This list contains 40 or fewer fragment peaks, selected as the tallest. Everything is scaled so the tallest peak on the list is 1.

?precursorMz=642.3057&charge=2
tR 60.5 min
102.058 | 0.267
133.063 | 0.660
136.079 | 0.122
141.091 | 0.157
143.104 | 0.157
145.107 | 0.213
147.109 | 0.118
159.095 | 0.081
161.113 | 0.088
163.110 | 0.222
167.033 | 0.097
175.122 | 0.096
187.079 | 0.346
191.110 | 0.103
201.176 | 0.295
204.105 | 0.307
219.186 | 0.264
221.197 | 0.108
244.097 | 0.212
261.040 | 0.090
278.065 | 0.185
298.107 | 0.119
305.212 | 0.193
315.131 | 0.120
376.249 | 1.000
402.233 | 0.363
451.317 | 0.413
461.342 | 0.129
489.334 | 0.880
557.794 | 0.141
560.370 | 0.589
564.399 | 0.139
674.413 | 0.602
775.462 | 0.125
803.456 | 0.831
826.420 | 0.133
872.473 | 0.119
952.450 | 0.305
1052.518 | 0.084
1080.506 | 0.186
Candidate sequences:
* [iTRAQ8plex]-AIANEC[Methylthio]QAN (99%)
Chemical formula: C44[13C]7H86N15[15N]O18S2 | Bonds covered: 7 of 8 | Measured neutral mass: 1282.597 Da | Order taken from the database: A8-N9
Fragment assignments: 278.07: C[Methylthio]Q internal, 305.21: whole tag, 315.13: y(3)-NH3, 376.25: b(1), 461.34: a(2), 489.33: b(2), 560.37: b(3), 674.41: b(4), 775.46: a(5), 803.46: b(5), 952.45: b(6), 1052.52: a(7), 1080.51: b(7)

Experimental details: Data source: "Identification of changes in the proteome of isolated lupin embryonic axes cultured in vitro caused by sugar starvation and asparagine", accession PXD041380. The study covers Lupinus albus and Lupinus mutabilis. Recorded for this sample: material: embryonic axes; time: 96 h in vitro culture; medium: Heller medium. Proteins were subjected to digestion with trypsin. Acquisition instrument: Q Exactive.